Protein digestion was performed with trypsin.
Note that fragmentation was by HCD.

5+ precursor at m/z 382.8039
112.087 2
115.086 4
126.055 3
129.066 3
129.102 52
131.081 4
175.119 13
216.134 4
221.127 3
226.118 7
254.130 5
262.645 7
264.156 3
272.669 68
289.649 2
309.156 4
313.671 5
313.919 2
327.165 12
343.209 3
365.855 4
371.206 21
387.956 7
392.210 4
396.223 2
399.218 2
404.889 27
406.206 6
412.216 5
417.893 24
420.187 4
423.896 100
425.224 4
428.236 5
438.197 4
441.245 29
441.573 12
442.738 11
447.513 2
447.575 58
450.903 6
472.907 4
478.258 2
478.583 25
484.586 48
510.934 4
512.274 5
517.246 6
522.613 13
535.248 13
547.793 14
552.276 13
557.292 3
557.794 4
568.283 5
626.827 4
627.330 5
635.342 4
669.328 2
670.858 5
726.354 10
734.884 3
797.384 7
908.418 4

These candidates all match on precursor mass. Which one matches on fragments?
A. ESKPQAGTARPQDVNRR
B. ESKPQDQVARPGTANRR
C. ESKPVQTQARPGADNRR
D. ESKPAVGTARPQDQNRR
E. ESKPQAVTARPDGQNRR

Answer: A (ESKPQAGTARPQDVNRR).

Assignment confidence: secure
Explained peaks: y1 at 175.119 | y4²⁺ at 272.669 | y7²⁺ at 442.738 | y9³⁺ at 371.206 | y10³⁺ at 404.889 | y11²⁺ at 635.342 | y11³⁺ at 423.896 | y12²⁺ at 670.858 | y12³⁺ at 447.575 | y13²⁺ at 734.884 | y14³⁺ at 522.613 | y3-NH3 at 428.236 | y4-NH3²⁺ at 264.156 | y8-NH3²⁺ at 512.274 | y9-NH3²⁺ at 547.793 | y11-NH3²⁺ at 626.827 | b3-H2O at 327.165 | b5-H2O at 552.276 | int AG at 129.066 | int SK at 216.134 | int PQ at 226.118 | int SKPQ at 441.245 | Imm-R-NH3 at 112.087 | y11-NH3²⁺ isotope at 627.330